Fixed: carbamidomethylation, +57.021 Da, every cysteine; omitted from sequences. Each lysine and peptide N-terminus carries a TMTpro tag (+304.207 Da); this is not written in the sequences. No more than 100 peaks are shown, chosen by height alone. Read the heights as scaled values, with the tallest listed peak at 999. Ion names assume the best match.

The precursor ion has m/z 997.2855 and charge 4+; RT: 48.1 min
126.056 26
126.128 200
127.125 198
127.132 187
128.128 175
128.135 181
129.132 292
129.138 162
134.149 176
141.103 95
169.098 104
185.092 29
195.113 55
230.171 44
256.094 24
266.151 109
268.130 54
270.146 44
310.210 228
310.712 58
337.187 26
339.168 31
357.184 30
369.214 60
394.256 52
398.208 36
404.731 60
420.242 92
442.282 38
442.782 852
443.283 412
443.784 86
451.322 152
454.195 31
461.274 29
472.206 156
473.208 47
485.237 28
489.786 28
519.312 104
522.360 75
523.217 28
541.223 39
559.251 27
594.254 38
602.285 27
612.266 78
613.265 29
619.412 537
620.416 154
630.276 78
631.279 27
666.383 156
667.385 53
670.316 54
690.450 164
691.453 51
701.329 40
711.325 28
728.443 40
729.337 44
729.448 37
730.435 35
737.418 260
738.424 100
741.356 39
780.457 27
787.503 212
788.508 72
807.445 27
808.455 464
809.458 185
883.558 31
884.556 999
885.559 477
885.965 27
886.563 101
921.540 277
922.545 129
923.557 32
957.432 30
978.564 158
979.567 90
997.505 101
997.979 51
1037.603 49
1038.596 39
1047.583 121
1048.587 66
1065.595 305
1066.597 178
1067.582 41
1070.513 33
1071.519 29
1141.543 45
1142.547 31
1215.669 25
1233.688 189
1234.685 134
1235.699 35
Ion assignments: [(126.128, "tag reporter"), (127.125, "tag reporter"), (127.132, "tag reporter"), (128.128, "tag reporter"), (128.135, "tag reporter"), (129.132, "tag reporter"), (129.138, "tag reporter"), (134.149, "tag reporter"), (141.103, "internal-PA-CO"), (169.098, "internal-PA"), (185.092, "internal-SP"), (195.113, "internal-PP"), (266.151, "internal-PAP"), (270.146, "internal-PAT"), (310.210, "y3^2"), (310.712, "y3^2 iso1"), (337.187, "internal-PAPA"), (369.214, "internal-LAPS"), (394.256, "y5^2"), (398.208, "internal-PATGA"), (420.242, "b1"), (442.782, "y6^2"), (443.283, "y6^2 iso1"), (443.784, "y6^2 iso2"), (451.322, "y1"), (472.206, "internal-PSTAD"), (473.208, "internal-PSTAD iso1"), (485.237, "internal-PATGAS"), (519.312, "b2"), (522.360, "y2"), (619.412, "y3"), (620.416, "y3 iso1"), (666.383, "b3"), (667.385, "b3 iso1"), (690.450, "y4"), (691.453, "y4 iso1"), (737.418, "b4"), (738.424, "b4 iso1"), (780.457, "a5"), (787.503, "y5"), (788.508, "y5 iso1"), (808.455, "b5"), (809.458, "b5 iso1"), (884.556, "y6"), (885.559, "y6 iso1"), (886.563, "y6 iso2"), (921.540, "b6"), (922.545, "b6 iso1"), (923.557, "b6 iso2"), (978.564, "b7"), (979.567, "b7 iso1"), (1037.603, "a8"), (1047.583, "b8-H2O"), (1048.587, "b8-H2O iso1"), (1065.595, "b8"), (1066.597, "b8 iso1"), (1215.669, "b10-H2O"), (1233.688, "b10"), (1234.685, "b10 iso1"), (1235.699, "b10 iso2")]
Peptide call: DVFAALGSPAPATGASGQASELAPSTADSAVPPAPAK - 0.90
PTMs: only the fixed ones
Elemental formula: C163[13C]14H283N41[15N]4O58
Precursor error: +5.0 ppm
Share of listed intensity explained: 87%
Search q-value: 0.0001
Source protein: Neural cell adhesion molecule 1 (Ncam1, A0A0A6YY91)
Protein positions: 1012-1048
Protein's organism: Mus musculus
Observed mass: 3985.113 Da

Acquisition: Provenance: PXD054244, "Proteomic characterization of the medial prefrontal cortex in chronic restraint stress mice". The specimen is from Mus musculus. The sample: material: medial prefrontal cortex. The digesting enzyme was trypsin. Tandem mass spectra were obtained on Orbitrap Fusion Lumos.